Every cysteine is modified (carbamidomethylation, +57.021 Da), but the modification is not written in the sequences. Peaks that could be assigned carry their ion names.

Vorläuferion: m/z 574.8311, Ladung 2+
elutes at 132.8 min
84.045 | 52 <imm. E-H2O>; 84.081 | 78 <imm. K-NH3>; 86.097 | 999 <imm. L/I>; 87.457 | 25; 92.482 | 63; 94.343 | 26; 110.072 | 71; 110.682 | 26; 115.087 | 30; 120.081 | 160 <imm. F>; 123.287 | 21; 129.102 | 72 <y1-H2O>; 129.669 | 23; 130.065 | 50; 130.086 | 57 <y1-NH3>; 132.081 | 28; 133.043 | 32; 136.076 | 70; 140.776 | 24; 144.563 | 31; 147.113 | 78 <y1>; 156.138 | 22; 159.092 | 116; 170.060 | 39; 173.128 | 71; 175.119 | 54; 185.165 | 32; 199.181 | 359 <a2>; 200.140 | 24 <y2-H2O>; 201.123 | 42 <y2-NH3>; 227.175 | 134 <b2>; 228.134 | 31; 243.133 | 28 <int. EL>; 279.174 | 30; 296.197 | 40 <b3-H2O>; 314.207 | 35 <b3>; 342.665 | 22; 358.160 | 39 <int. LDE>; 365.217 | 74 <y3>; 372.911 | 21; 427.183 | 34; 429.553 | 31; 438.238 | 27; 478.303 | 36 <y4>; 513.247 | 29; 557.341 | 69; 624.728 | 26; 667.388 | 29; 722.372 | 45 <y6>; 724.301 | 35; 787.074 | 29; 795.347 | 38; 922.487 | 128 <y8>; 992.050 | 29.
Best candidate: LLSLDELFAK
Confidence: 0.99
Other possibilities: n/a
Molecular formula: C54H89N11O16
Monoisotopic mass: 1147.6489 Da
Error: -1.1 ppm
Bonds covered: 6 of 9
Protein match: Peptide chain release factor 1-like, mitochondrial (mtrf1l, A0A8P4K2L7)
Position in protein: 64-73
Protein's organism: Dicentrarchus labrax

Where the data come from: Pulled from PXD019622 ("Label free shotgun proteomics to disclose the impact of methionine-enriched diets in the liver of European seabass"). Organism: Dicentrarchus labrax. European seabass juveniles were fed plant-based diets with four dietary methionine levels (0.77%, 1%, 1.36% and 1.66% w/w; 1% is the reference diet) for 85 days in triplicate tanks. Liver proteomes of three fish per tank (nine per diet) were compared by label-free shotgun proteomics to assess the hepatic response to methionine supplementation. Experimental condition: material: liver; time: 85 days of feeding. The protease here was trypsin. Tandem mass spectra were obtained on Q Exactive.